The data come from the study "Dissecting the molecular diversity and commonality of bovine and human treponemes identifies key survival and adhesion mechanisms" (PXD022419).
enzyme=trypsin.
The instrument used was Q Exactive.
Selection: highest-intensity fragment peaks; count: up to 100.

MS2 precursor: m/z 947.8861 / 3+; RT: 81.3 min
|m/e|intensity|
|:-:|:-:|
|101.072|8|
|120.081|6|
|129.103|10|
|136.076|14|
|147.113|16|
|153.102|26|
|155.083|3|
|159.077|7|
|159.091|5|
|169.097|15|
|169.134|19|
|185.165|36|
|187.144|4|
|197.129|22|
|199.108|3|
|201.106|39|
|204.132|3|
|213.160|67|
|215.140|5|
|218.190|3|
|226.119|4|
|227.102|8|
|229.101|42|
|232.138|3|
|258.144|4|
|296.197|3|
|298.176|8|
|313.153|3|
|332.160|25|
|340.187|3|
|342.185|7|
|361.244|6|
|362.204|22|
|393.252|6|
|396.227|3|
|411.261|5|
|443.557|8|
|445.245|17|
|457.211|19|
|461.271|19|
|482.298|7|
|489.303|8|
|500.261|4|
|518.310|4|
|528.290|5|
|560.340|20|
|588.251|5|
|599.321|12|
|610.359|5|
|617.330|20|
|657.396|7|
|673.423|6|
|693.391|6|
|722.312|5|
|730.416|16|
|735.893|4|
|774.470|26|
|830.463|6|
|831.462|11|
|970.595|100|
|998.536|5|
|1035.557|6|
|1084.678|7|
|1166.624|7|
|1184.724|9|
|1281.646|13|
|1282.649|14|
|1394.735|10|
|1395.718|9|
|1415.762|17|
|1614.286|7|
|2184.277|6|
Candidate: VLIPAYLTAIGTQSSAATIPVTLAQTIK (strong)
Modified residues: none
Precursor mass error: +3.6 ppm
Share of listed intensity explained: 46%
Bond coverage: 10 of 27
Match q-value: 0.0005
Source protein: Dicarboxylate/amino acid:cation symporter (FUT82_11470, A0A0B7GVS0)
Observed mass: 2840.636 Da
Residues whose order the peaks leave open: V1-L2, I3-Y6, L7-A17, T18-I19, P20-V21, T26-I27
Ions assigned:
101.072 → imm Q
129.103 → y1-H2O
136.076 → imm Y
147.113 → y1
185.165 → a2
213.160 → b2
298.176 → PVT internal
332.160 → PAY internal
361.244 → y3
411.261 → TIPV internal
445.245 → IPAY internal
482.298 → PVTLA internal
489.303 → y4
560.340 → y5
610.359 → PVTLAQ internal
617.330 → PAYLTA internal
657.396 → b6
673.423 → y6
774.470 → y7
970.595 → y9
1184.724 → y11
Probably co-isolated: TGIPMIDMFNTLVVSQK [z=2] - b2 159.077, y3 362.204, y4 461.271, y10 1166.624, y11 1281.646, y12 1394.735